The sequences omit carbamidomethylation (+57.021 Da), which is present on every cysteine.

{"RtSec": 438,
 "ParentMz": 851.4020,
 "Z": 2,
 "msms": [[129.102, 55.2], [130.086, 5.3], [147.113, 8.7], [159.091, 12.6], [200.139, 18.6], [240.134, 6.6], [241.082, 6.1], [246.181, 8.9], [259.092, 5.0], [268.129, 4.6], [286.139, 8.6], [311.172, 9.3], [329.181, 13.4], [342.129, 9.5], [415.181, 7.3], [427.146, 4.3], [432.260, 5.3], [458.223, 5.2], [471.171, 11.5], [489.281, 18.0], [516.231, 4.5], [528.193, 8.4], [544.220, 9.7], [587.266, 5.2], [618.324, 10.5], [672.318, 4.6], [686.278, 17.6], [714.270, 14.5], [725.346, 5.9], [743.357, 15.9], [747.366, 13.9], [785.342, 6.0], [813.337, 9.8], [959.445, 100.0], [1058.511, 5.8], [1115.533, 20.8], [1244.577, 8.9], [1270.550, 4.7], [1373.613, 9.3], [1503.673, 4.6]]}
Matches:
1. AKEEEGVPDEEGWVK (99%)
Mods: none
Elemental formula: C74H112N18O28
Error: +0.1 ppm
Share of listed intensity explained: 87%
Order not fixed by the main ion series: A1-K2, P8-D9
Assignments: y1-H2O+ 129.102, y1-NH3+ 130.086, y1+ 147.113, imm W 159.091, b2+ 200.139, internal-EE-H2O 241.082, y2+ 246.181, internal-EE 259.092, internal-EGV-H2O 268.129, internal-EGV 286.139, b3-H2O+ 311.172, b3+ 329.181, internal-PDE 342.129, internal-EEGV 415.181, y3+ 432.260, b4+ 458.223, internal-PDEE 471.171, y4+ 489.281, internal-KEEE 516.231, internal-PDEEG 528.193, b5+ 587.266, y5+ 618.324, internal-PDEEGW 714.270, b7-H2O+ 725.346, b7+ 743.357, y6+ 747.366, y8+ 959.445, y9+ 1058.511, y10+ 1115.533, y11+ 1244.577, b12+ 1270.550, y12+ 1373.613

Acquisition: Sample conditions: material: cells. The sample was digested using trypsin. Spectrometer: Orbitrap Fusion Lumos.